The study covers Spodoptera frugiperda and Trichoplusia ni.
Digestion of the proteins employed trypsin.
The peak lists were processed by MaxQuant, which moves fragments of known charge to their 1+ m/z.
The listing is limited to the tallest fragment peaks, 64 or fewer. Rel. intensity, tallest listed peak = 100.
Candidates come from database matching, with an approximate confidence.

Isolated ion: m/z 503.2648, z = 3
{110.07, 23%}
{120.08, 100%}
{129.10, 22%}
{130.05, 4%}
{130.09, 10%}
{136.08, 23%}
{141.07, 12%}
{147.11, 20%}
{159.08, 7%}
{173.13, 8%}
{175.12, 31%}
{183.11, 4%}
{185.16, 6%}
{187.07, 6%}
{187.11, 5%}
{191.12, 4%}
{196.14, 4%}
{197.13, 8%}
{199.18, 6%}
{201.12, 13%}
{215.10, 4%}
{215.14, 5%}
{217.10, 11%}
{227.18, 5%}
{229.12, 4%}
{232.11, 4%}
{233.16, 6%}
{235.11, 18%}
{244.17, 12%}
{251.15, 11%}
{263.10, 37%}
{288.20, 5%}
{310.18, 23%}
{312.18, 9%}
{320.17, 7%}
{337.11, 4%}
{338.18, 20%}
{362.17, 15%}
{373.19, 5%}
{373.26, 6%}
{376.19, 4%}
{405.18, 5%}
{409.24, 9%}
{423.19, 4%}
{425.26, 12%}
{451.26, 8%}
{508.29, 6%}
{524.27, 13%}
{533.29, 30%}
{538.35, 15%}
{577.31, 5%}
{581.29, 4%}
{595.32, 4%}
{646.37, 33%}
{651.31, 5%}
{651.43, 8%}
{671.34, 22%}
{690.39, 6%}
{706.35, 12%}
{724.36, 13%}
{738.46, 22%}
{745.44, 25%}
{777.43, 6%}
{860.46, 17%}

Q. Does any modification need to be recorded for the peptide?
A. No.

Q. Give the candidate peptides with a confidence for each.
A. SLHLGSEIFDVYK (almost certain, 99%)

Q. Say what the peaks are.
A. 120.08: Imm-F, 263.10: int(FD), 310.18: y2, 136.08: Imm-Y, 110.07: Imm-H, 129.10: y1-H2O, 671.34: y5, 147.11: y1, 338.18: b3, 235.11: int(FD-CO), 362.17: int(FDV), 524.27: y4, 724.36: b7, 201.12: b2, 706.35: b7-H2O, 251.15: int(LH), 130.09: y1-NH3, 409.24: y3, 451.26: b4, 173.13: a2, 320.17: b3-H2O, 508.29: b5, 577.31: b6-H2O, 187.11: int(DV-CO), 595.32: b6, 183.11: b2-H2O, 215.10: int(DV)